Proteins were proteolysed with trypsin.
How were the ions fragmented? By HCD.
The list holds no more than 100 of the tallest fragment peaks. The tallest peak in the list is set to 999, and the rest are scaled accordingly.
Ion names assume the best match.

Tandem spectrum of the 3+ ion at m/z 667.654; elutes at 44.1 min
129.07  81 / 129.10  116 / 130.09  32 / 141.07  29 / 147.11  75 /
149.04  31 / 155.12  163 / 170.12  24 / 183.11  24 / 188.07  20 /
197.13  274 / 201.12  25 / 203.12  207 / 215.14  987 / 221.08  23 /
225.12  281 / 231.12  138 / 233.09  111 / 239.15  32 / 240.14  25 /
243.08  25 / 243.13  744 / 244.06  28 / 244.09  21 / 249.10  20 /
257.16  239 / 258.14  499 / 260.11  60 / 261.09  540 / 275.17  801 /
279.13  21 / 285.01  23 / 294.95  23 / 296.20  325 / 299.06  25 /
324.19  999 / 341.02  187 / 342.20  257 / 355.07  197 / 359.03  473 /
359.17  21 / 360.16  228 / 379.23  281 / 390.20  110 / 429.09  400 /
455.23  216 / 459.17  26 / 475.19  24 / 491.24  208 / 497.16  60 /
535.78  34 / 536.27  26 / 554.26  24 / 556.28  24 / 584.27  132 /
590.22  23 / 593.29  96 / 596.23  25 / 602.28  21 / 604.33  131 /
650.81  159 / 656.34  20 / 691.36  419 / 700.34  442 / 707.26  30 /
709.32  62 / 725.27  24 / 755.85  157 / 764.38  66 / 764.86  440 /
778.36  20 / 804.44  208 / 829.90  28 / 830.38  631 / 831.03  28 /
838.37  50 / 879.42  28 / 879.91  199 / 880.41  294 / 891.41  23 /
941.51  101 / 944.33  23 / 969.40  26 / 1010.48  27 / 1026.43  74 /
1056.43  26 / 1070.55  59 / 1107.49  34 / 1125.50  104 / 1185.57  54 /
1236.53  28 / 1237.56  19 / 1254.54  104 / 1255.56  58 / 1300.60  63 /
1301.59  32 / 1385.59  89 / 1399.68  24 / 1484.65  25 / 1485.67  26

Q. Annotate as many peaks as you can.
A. y1 +K at 147.11, y2 +Q at 275.17, y3 +D at 390.20, y4 +T at 491.24, y5 +L at 604.33, y6 +S at 691.36, y7 +L at 804.44, y8 +H at 941.51, y9 +E at 1070.55, y10 +D at 1185.57, y10^2 at 593.29, y11 +D at 1300.60, y11^2 at 650.81, y12 +V at 1399.68, y12^2 at 700.34, y13^2 +Q(deam) at 764.86, y14^2 +M at 830.38, y15^2 +V at 879.91, b2 +EL at 243.13, b3 +V at 342.20, b13^2 at 755.85, y1-H2O at 129.10, y1-NH3 at 130.09, y2-H2O at 257.16, y2-NH3 at 258.14, b2-H2O at 225.12, b3-H2O at 324.19, b4-H2O at 455.23, b5-H2O at 584.27, a2 at 215.14, internal LS-H2O at 183.11, internal LS at 201.12, internal VM-CO at 203.12, internal VM at 231.12, internal MQ(deam)-CO at 233.09, internal DQ at 244.09, internal MQ(deam) at 261.09, internal VMQ(deam) at 360.16, internal Q(deam)VDD at 459.17, internal MQ(deam)VD at 475.19, internal DDEH at 497.16, y15^2 M+1 at 880.41

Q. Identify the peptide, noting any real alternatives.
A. ELVMQ(deam)VDDEHLSLTDQK (very high, 99%)